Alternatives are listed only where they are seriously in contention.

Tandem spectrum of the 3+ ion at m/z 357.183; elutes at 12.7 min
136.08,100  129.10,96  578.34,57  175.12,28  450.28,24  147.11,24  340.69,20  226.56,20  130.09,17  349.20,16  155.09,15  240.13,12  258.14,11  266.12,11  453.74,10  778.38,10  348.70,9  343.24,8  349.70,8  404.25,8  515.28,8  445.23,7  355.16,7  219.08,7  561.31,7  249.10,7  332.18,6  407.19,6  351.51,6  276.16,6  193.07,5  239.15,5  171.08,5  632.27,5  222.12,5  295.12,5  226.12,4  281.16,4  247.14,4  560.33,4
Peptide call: YKDMQKEK, 0.99
Modifications: none
Monoisotopic mass: 1068.5274 Da
Share of listed intensity explained: 51%
Backbone bonds with an ion: 6 of 7
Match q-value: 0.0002
Protein's organism: Fervidobacterium pennivorans
Neutral mass: 1068.527 Da
Order not fixed by the main ion series: M4-Q5
Annotated peaks: 129.10 -> y1-H2O | 130.09 -> y1-NH3 | 136.08 -> Y immonium | 147.11 -> y1 | 258.14 -> y2-H2O | 276.16 -> y2 | 332.18 -> y5^2 | 351.51 -> prec-NH3^3 | 404.25 -> y3 | 407.19 -> b3 | 445.23 -> y7-NH3^2 | 453.74 -> y7^2 | 515.28 -> y4-NH3 | 778.38 -> y6

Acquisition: The sample is from Fervidobacterium pennivorans DSM 9078. Conditions of this sample: strain: DSM 9078; genome: CP003260. The proteins were cleaved with trypsin. What were the spectra measured on? Orbitrap Exploris 480.